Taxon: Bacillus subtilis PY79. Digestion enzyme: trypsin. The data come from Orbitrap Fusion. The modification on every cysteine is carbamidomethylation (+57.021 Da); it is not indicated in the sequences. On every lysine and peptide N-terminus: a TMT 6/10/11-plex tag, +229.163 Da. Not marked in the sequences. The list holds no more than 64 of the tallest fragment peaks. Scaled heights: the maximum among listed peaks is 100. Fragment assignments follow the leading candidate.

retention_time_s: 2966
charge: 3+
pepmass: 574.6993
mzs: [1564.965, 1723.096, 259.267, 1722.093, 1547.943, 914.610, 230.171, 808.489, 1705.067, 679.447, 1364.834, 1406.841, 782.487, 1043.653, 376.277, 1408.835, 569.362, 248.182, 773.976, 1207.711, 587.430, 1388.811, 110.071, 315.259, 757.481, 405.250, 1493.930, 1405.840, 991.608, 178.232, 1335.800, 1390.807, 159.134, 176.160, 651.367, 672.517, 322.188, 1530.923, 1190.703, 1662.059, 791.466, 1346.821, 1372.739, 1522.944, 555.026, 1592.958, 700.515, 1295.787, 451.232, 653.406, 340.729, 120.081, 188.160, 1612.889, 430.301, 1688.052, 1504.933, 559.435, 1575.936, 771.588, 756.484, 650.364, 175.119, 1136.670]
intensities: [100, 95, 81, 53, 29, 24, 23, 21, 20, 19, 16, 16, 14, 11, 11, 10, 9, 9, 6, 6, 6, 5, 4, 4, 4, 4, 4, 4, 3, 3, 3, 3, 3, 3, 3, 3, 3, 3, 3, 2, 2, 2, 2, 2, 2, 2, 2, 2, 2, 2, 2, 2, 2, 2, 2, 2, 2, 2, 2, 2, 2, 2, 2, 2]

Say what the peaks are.
376.277 → y1
679.447 → y3
808.489 → y4
587.430 → b1
700.515 → b2
914.610 → b4
1043.653 → b5
1346.821 → b7
791.466 → y4-NH3
559.435 → a1
672.517 → a2
771.588 → a3
1722.093 → parent
120.081 → immonium F
230.171 → cleaved tag
1723.096 → parent M+1

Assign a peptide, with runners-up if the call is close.
KLVDEFRK
Estimated confidence: very strong, 99%

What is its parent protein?
Uncharacterized isochorismatase family protein YwoC (ywoC, P94573), residues 38 to 45.